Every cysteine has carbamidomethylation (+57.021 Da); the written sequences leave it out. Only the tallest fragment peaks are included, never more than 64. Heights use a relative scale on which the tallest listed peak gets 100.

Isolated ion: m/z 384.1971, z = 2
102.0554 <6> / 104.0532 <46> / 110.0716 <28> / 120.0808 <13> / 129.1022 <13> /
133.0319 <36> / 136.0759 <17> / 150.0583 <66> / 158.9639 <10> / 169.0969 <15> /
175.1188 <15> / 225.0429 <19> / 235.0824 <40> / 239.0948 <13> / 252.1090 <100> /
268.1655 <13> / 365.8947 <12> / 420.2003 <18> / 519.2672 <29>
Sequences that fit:
1) NHPAVVM (98%)
Elemental formula: C33H54N10O9S
Share of listed intensity explained: 70%
Backbone bonds with an ion: 4 of 6
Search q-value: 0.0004
Source protein: Beta-glucuronidase (Gusb, P06760)
Position in protein: 435-441
Termini: one end was not made by the enzyme
Peak labels:
102.0554 <6> (?) / 104.0532 <46> (immonium M) / 110.0716 <28> (immonium H) / 120.0808 <13> (?) / 129.1022 <13> (?) /
133.0319 <36> (?) / 136.0759 <17> (?) / 150.0583 <66> (y1) / 158.9639 <10> (?) / 169.0969 <15> (int(PA)) /
175.1188 <15> (?) / 225.0429 <19> (?) / 235.0824 <40> (b2-NH3) / 239.0948 <13> (?) / 252.1090 <100> (b2) /
268.1655 <13> (int(PAV)) / 365.8947 <12> (?) / 420.2003 <18> (b4) / 519.2672 <29> (b5)

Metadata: The sample is from Rattus norvegicus. Conditions of this sample: method: nanoLC-MS/MS, data-dependent acquisition, label-free. The proteins were cleaved with trypsin.